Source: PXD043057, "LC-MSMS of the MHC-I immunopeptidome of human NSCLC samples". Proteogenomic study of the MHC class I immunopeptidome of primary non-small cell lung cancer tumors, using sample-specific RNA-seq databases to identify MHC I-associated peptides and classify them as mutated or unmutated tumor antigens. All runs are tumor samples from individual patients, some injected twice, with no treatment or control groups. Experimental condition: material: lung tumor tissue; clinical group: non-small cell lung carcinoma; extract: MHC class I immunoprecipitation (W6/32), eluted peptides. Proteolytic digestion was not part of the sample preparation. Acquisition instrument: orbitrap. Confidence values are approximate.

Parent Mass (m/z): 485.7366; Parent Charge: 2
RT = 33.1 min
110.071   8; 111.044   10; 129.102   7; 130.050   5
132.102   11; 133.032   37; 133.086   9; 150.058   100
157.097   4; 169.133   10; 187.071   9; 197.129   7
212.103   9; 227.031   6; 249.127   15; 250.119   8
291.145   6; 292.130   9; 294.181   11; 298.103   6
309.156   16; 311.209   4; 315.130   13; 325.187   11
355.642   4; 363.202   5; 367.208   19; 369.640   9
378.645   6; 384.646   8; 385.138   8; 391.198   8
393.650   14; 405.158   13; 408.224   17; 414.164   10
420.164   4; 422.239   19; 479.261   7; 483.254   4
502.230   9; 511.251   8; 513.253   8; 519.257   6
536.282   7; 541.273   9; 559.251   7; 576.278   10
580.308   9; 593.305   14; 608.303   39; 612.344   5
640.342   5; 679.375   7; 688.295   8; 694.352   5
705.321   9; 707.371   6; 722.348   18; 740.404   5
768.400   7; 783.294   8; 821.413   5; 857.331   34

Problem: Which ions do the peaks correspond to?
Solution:
y1 +M 150.06
y2 +V 249.13
b2 +NP 212.10
b3 +P 309.16
b4 +V 408.22
b5 +Q 536.28
b6 +G 593.31
b7 +E 722.35
b8 +V 821.41
b3-H2O 291.15
b3-NH3 292.13
b4-NH3 391.20
b5-NH3 519.26
b6-NH3 576.28
b7-NH3 705.32
a7 694.35
internal PPV 294.18
internal QGE 315.13
internal PVQ 325.19
internal PPVQ 422.24
internal PPVQG 479.26
internal PVQGE 511.25
internal PPVQGE 608.30

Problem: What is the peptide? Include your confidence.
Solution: NPPVQGEVM
Match probability: 99%
Alternatives: -

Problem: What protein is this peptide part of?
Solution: Y-box-binding protein 1 (YBX1, P67809), residues 210 to 218.

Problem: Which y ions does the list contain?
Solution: y1 and y2.

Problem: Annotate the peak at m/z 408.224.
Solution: The ion b4 accounts for m/z 408.224: the first 4 residues (NPPV), charge 1+.